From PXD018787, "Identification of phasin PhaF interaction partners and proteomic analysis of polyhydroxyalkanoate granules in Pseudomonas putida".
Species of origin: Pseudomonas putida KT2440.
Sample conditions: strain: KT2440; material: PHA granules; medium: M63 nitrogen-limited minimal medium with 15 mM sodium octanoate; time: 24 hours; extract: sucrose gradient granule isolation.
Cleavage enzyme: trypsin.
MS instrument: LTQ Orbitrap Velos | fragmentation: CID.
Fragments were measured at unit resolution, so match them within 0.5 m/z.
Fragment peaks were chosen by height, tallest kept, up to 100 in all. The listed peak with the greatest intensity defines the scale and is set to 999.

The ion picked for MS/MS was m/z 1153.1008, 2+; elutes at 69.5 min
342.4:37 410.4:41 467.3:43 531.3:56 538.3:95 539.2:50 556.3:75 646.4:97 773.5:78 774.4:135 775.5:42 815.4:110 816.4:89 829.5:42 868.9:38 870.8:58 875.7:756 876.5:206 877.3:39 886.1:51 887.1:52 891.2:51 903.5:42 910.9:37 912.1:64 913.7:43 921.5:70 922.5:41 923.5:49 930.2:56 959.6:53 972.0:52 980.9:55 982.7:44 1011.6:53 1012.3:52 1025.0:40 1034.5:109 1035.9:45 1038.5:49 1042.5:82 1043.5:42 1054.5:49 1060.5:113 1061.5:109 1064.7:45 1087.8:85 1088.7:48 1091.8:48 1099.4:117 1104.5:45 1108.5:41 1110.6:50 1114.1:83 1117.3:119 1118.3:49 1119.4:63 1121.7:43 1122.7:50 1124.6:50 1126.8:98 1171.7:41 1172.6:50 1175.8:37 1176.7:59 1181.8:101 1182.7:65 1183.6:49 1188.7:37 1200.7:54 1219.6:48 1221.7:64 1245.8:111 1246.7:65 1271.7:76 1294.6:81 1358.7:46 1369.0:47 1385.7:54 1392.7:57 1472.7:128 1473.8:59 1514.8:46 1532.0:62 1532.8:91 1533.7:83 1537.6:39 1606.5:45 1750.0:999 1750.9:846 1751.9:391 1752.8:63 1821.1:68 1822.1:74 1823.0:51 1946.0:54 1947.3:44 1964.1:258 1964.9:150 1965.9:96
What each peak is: 531.3 = y_5 | 646.4 = y_6 +N[+0.9840] | 774.4 = y_8 +GA | 921.5 = y_9 +F | 1034.5 = y_10 +L | 1181.8 = y_11 +F | 1294.6 = y_12 +L | 1750.0 = y_16 | 875.7 = y_16++ | 1821.1 = y_17 +A | 556.3 = b_6 | 1011.6 = b_10 | 1124.6 = b_11 +L | 1271.7 = b_12 +F | 1532.0 = b_14 +LF | 903.5 = y_9-H2O | 1946.0 = y_19-NH3 | 467.3 = b_5-H2O | 538.3 = b_6-H2O | 1514.8 = b_14-NH3 | 775.5 = y_8 isotope | 922.5 = y_9 isotope | 1182.7 = y_11 isotope | 1750.9 = y_16 isotope | 1822.1 = y_17 isotope
Plausible peptides:
- QTLAAAPPC[+57.0215]TLFLFGAN[+0.9840]GDLVK (highly likely)
Modifications: carbamidomethylation on C9 and deamidation on N17 | Chemical formula: C105H165N25O31S | Mass error: +2.0 ppm | Bonds covered: 9 of 21 | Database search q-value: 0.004 | From protein: Glucose-6-phosphate 1-dehydrogenase (zwfB, Q88FP7) | Taxon: Pseudomonas putida | Precursor neutral mass: 2304.187 Da